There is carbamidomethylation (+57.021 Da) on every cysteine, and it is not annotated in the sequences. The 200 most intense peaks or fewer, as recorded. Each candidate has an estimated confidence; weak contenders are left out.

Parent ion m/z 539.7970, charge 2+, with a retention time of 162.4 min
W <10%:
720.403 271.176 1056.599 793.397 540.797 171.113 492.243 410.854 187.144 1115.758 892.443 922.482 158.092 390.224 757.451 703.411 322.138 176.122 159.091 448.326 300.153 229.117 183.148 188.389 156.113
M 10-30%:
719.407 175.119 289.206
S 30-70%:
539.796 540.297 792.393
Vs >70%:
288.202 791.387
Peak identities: 175.119 y1, 288.202 y2, 757.451 y7, 171.113 b2, 322.138 b3, 492.243 b5, 791.387 b8, 158.092 y1-NH3, 271.176 y2-NH3, 539.796 precursor++, 229.117 int(DL), 300.153 int(LAD), 176.122 y1 isotope, 289.206 y2 isotope, 540.297 precursor++ isotope, 540.797 precursor++ 2nd isotope, 792.393 b8 isotope, 793.397 b8 2nd isotope
Assignment: GIEAVLADLR, carrying a sodium ion in place of a proton (+21.982 Da) at an undetermined site
Match probability: 90%
Species: Pseudomonas aeruginosa
Observed mass: 1077.579 Da

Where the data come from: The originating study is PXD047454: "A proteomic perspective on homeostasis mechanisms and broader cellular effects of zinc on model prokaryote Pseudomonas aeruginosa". The sample is from Pseudomonas aeruginosa PAO1. The peptides result from digestion with trypsin. Acquired on Q Exactive.